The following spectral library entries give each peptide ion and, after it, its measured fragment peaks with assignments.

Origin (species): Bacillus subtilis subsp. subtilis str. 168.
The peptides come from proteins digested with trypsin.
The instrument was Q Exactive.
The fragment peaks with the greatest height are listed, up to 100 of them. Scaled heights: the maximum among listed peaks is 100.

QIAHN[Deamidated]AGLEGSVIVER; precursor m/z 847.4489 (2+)
1) 110.07 44 = imm(H)
2) 128.05 4
3) 138.00 4
4) 156.08 5
5) 157.10 15
6) 157.13 64
7) 169.13 4
8) 175.12 97 = y1
9) 181.11 9
10) 185.09 19
11) 185.13 100
12) 196.14 14
13) 197.13 14
14) 209.10 21
15) 211.19 43
16) 214.15 22 = a2
17) 224.10 11
18) 224.14 10 = b2-H2O
19) 242.11 11
20) 284.20 9
21) 285.16 10
22) 295.18 5 = b3-H2O
23) 304.16 6 = y2
24) 308.07 4
25) 313.15 23
26) 313.19 11 = b3
27) 324.13 7 = AHN[Deamidated] internal
28) 350.19 7
29) 404.24 8
30) 405.22 19
31) 418.24 49
32) 422.25 4 = a4
33) 432.23 14 = b4-H2O
34) 433.22 17 = b4-NH3
35) 450.25 6 = b4
36) 451.24 7
37) 547.26 12 = b5-H2O
38) 548.25 14 = b5-NH3
39) 565.28 8 = b5
40) 568.05 5
41) 590.29 23
42) 619.28 10 = b6-NH3
43) 726.88 13 = y14(2+)
44) 752.35 10
45) 759.43 17 = y7
46) 809.40 5
47) 829.93 5
48) 838.44 31 = prec-H2O(2+)
49) 877.93 10
50) 1058.58 46 = y10
51) 1070.49 6
52) 1079.01 20
53) 1079.49 30
54) 1129.64 49 = y11
55) 1130.62 12
56) 1140.92 5
57) 1244.65 56 = y12
58) 1245.64 30
59) 1381.71 48 = y13
60) 1676.87 95
61) 1941.90 27
62) 2070.97 33
63) 2237.04 30
64) 2254.06 79
65) 2255.04 31
Certainty: 99%